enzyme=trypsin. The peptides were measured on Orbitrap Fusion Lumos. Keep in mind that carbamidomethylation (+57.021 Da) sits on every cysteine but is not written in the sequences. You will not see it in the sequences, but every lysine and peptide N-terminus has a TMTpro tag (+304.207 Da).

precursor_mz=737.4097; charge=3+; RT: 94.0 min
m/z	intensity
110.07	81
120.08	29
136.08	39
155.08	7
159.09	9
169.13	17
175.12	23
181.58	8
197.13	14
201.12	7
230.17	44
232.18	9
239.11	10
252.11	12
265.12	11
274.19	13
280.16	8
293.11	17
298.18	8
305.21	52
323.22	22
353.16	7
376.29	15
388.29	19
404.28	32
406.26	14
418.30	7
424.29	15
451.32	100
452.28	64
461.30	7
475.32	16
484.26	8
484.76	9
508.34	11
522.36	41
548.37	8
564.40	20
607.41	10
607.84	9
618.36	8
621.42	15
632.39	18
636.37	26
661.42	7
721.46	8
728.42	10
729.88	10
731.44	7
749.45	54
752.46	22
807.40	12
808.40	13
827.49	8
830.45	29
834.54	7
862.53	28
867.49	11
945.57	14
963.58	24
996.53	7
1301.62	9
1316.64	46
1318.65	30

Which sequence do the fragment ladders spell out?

The precursor ion at m/z 737.4097 carries charge 3+, so its neutral mass is 2209.207 Da.

Starting from water plus a proton (19.018), the y series reads from the C-terminus:
y1 451.32: +432.30 = K(+304.21)
y2 522.36: +71.04 = A
y3 621.42: +99.06 = V
y4 752.46: +131.04 = M
y5 867.49: +115.03 = a mass that would fit D
y6 996.53: +129.04 = E
The gap from the last y ion to the whole peptide (MH+) is 1213.68, which corresponds to a gap, left open

Reading from the N-terminal end, the b series starts at a proton (1.007):
b1 452.28: +451.27 = F with the terminal +304.21
b3 636.37: +184.09 = tentatively P + S, order unknown
b4 749.45: +113.08 = L/I
b5 862.53: +113.08 = L/I
b6 963.58: +101.05 = T

b 963.58 plus y 996.53 differs from the neutral mass plus two protons by 251.11 = tentatively H + N, order unknown

From these steps alone: F[gap 184.09]LLT[gap 251.11]E[gap 115.03]MVAK. L is written for L/I.

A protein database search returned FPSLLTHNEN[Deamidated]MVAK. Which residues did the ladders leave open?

184.09 Da is PS, whose residues add up to 184.085.
251.11 Da is HN, whose residues add up to 251.102.
115.03 Da is N[Deamidated], whose residues add up to 115.027.
Its calculated mass is 2209.206 Da, and the precursor gives 2209.207.

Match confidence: 0.99
Peak identities: 451.32 is y1, 110.07 is imm(H), 452.28 is b1, 749.45 is b4, 305.21 is intact tag, 522.36 is y2, 120.08 is imm(F), 862.53 is b5, 636.37 is b3, 963.58 is b6, 752.46 is y4, 621.42 is y3, 424.29 is a1, 945.57 is b6-H2O, 252.11 is int. HN, 867.49 is y5, 729.88 is b10++, 239.11 is int. TH, 607.84 is b8++, 618.36 is b3-H2O, 280.16 is int. PSL-H2O, 721.46 is a4, 298.18 is int. PSL, 201.12 is int. SL, 731.44 is b4-H2O, 996.53 is y6, 353.16 is int. THN, 834.54 is a5